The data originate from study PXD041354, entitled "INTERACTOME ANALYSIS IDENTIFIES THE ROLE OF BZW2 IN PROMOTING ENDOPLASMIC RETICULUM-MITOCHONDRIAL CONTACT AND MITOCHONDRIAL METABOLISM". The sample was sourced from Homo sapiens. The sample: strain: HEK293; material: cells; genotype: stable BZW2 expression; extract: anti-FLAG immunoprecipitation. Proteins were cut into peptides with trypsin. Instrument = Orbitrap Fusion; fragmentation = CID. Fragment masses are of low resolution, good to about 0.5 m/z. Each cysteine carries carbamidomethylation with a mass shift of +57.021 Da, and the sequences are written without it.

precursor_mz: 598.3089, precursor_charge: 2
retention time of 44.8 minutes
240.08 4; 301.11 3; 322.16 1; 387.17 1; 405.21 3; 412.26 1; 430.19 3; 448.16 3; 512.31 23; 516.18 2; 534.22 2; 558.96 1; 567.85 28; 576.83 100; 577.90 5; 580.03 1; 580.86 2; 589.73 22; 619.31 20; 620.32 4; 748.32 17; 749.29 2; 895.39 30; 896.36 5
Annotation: y(2) at 322.16; y(5) at 619.31; y(6) at 748.32; y(7) at 895.39; y(8)(2+) at 512.31; b(2) at 301.11; b(3) at 448.16; b(3)-H2O at 430.19; y(5)+i at 620.32; y(6)+i at 749.29; y(7)+i at 896.36
Peptide: (carb)-EKFEPTVFR
Confidence: highly likely
PTMs: carbamylation on the N-terminus
Elemental formula: C55H82N14O16
Matched intensity: 40%
Backbone bonds with an ion: 5 of 8
Species: Homo sapiens
Observed mass: 1194.603 Da
Order not fixed by the main ion series: P5-V7, F8-R9